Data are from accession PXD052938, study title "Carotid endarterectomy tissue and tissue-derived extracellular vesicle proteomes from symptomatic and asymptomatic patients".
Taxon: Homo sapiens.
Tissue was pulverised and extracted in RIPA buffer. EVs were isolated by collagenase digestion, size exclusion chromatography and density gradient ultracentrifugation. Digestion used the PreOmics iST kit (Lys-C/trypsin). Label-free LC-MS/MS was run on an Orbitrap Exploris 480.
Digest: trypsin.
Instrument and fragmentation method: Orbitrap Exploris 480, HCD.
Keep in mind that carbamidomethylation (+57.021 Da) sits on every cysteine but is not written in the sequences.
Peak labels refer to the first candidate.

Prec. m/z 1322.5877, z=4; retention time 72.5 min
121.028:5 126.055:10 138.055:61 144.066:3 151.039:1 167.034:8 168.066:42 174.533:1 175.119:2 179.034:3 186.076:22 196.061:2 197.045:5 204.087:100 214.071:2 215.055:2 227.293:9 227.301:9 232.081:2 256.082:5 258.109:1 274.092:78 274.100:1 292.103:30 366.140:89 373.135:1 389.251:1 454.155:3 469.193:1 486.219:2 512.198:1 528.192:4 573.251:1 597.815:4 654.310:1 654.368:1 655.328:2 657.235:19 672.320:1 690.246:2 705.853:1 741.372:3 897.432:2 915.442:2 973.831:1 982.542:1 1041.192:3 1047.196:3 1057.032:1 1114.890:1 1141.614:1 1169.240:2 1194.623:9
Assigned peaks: 175.119 is y1 +R, 389.251 is y3 +TI, 654.368 is y5 +HQ, 982.542 is y8 +SLQ, 1194.623 is y10 +PD, 597.815 is y10++, 655.328 is y11++ +D, 705.853 is y12++ +T, 741.372 is y13++ +A, 258.109 is b2 +QE, 373.135 is b3 +D, 486.219 is b4 +L, 573.251 is b5 +S, 672.320 is b6 +V, 915.442 is b9 +GSV, 1141.614 is b11 +LL, 469.193 is b4-NH3, 654.310 is b6-H2O, 897.432 is b9-H2O, 138.055 is ox HexNAc fragment, 144.066 is ox HexNAc fragment, 168.066 is ox HexNAc-2H2O, 186.076 is ox HexNAc-H2O, 204.087 is ox HexNAc, 274.092 is ox NeuAc-H2O, 292.103 is ox NeuAc, 366.140 is ox HexHexNAc, 512.198 is ox HexHexNAcFuc, 528.192 is ox Hex2HexNAc, 657.235 is ox HexHexNAcNeuAc, 1047.196 is Y1+++, 1114.890 is Y2+++
Rank 1: QEDLSVGSVLLTVN[Glycan:HexNAc4Hex5Fuc1NeuAc2]ATDPDSLQHQTIR
Assignment confidence: 90%
Modifications: an N-glycan of composition HexNAc4Hex5Fuc1NeuAc2 on N14
Molecular formula: C214H352N42O111
Theoretical neutral mass: 5286.3190 Da
Mass error: +0.5 ppm
Backbone bonds with an ion: 15 of 26
Protein's organism: Homo sapiens
Neutral mass: 5286.322 Da